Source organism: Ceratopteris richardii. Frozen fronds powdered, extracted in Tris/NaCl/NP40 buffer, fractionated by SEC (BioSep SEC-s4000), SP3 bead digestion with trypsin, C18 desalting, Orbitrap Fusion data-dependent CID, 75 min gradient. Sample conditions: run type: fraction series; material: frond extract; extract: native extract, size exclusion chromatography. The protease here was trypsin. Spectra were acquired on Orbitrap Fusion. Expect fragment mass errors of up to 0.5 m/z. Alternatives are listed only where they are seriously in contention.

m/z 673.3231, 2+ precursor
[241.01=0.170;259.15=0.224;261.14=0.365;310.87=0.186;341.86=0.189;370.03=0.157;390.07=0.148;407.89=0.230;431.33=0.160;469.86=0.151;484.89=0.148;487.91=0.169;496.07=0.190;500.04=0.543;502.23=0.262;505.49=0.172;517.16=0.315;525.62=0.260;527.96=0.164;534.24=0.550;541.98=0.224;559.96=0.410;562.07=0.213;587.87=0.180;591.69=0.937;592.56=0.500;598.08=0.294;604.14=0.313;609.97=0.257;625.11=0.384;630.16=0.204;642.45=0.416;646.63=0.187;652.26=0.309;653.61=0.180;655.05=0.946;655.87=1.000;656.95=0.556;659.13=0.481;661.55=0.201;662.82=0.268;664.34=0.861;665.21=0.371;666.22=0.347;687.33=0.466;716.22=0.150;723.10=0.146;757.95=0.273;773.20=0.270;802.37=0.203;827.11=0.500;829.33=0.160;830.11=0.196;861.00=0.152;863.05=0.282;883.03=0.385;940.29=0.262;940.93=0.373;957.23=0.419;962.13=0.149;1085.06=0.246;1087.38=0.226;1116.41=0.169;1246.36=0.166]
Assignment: YPQQAAPAEENK (confidence 99%)
Modified residues: none
Chemical formula: C58H88N16O21
Calculated monoisotopic mass: 1344.6310 Da
Precursor error: +0.5 ppm
Matched intensity: 23%
Protein's organism: Ceratopteris richardii
Precursor neutral mass: 1344.632 Da
What each peak is: {"390.07": "y3", "687.33": "y6", "829.33": "y8", "957.23": "y9", "591.69": "y11++", "517.16": "b4", "659.13": "b6", "502.23": "y4-NH3", "940.29": "y9-NH3", "261.14": "y2 or b2", "664.34": "precursor-H2O++"}